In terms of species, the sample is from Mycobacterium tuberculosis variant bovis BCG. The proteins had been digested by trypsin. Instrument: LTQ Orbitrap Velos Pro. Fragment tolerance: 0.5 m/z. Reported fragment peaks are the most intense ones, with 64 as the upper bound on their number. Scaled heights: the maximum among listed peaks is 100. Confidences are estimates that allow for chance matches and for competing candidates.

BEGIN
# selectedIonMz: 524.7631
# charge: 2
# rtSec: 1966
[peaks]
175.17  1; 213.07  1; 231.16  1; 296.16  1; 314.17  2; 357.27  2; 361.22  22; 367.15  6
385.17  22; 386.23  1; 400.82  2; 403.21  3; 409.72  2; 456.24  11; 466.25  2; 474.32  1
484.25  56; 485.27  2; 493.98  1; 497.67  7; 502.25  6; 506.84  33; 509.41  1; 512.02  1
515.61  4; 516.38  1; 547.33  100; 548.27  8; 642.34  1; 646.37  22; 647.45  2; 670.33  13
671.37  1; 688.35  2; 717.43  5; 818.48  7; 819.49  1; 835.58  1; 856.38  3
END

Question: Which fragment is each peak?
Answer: 547.33 [y3], 484.25 [b5-18], 385.17 [b4-18], 646.37 [y4], 361.22 [y2], 670.33 [b6-18], 548.27 [y3 M+1], 818.48 [y6], 502.25 [b5], 717.43 [y5], 856.38 [b7-18], 403.21 [b4], 647.45 [y4 M+1], 409.72 [y6^2+], 688.35 [b6], 671.37 [b6-18 M+1], 175.17 [y1], 386.23 [b4-18 M+1], 819.49 [y6 M+1]

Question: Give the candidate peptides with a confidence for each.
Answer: ETTAVWWR - 99%

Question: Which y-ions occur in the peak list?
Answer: y1, y2, y3, y4, y5 and y6.